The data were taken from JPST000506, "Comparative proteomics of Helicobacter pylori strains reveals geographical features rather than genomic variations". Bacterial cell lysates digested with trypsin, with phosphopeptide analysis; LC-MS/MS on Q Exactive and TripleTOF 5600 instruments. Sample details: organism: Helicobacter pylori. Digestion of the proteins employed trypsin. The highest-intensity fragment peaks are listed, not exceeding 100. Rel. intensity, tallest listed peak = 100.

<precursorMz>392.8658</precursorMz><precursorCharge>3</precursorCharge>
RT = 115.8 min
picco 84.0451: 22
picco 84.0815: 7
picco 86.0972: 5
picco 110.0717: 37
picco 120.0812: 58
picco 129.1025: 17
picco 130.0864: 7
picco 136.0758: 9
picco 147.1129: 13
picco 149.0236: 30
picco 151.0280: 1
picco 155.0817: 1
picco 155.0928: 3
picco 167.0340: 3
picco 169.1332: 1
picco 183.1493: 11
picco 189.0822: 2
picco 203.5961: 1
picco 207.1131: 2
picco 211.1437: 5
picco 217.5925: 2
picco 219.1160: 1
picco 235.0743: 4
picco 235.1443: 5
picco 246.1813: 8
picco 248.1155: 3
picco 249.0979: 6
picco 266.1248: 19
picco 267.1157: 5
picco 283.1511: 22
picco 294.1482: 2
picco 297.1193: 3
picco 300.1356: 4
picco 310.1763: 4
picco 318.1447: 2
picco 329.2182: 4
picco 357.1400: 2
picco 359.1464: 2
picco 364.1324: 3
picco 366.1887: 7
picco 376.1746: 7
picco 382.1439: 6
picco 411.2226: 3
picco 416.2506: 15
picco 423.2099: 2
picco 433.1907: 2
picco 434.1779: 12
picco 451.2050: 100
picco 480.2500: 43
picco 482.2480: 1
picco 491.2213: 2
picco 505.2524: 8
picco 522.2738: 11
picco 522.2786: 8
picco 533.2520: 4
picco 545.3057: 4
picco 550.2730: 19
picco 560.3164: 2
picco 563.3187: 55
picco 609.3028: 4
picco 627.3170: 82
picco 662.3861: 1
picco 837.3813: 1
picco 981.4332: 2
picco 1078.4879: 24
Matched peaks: 147.11 (y1) | 246.18 (y2) | 480.25 (y4) | 627.32 (y5) | 266.12 (b2) | 451.21 (b4) | 550.27 (b5) | 129.10 (y1-18) | 130.09 (y1-17) | 329.22 (y3-64) | 416.25 (y4-64) | 563.32 (y5-64) | 609.30 (y5-18) | 662.39 (y6-64) | 248.12 (b2-18) | 249.10 (b2-17) | 376.17 (b3-18) | 189.08 (b3-17^2) | 433.19 (b4-18) | 434.18 (b4-17) | 217.59 (b4-17^2) | 533.25 (b5-17) | 366.19 (a3) | 423.21 (a4) | 522.28 (a5) | 235.07 (int(SM(ox))) | 364.13 (int(FSM(ox)-18)) | 382.14 (int(FSM(ox))) | 84.05 (Q-17 immonium) | 84.08 (K-17 immonium) | 110.07 (H immonium) | 120.08 (F immonium)
First choice: HQQGVFSM(ox)VK (0.99)
Formula: C51H81N15O15S; Backbone bonds with an ion: 6 of 9; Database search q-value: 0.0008; Source protein: Uridylate kinase (pyrH, P56106); Organism: Helicobacter pylori; Observed mass: 1175.576 Da; Stretches of unproven order: H1-Q2, Q3-G4, S7-M8